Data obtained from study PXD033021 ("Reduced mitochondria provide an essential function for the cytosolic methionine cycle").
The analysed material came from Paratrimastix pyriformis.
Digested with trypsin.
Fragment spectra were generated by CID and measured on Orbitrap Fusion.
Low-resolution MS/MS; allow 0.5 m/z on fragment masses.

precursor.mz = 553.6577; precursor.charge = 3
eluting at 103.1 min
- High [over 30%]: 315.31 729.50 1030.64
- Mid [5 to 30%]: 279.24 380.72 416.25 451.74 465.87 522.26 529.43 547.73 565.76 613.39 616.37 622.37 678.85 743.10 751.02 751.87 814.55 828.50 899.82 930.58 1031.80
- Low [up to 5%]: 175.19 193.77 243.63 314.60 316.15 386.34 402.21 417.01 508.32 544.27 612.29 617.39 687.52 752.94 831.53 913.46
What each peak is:
175.19: y1 +R
416.25: y3 +LQ
529.43: y4 +L
616.37: y5 +S
729.50: y6 +L
828.50: y7 +V
1030.64: y9 +MA
386.34: b1 +[+229.1629]-R
193.77: b1++
315.31: b3++ +QD
380.72: b4++ +M
831.53: b5 +A
930.58: b6 +V
465.87: b6++
522.26: b7++ +L
565.76: b8++ +S
622.37: b9++ +L
678.85: b10++ +L
743.10: b11++ +Q
612.29: b3-NH3
613.39: b9-H2O++
547.73: parent-H2O+++
617.39: y5 M+1
1031.80: y9 M+1
Hits:
#1 [+229.1629]-RQDMAVLSLLQR: secure, 99%
Mods: a TMT 6/10/11-plex tag on the N-terminus
Elemental formula: C68[13C]4H128N21[15N]O20S
Backbone bonds with an ion: 10 of 11
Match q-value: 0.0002
From protein: Calponin-homology (CH) domain-containing protein (PAPYR_2398, A0ABQ8UUW7)
Protein's organism: Paratrimastix pyriformis
Residues the ladder does not order: Q2-D3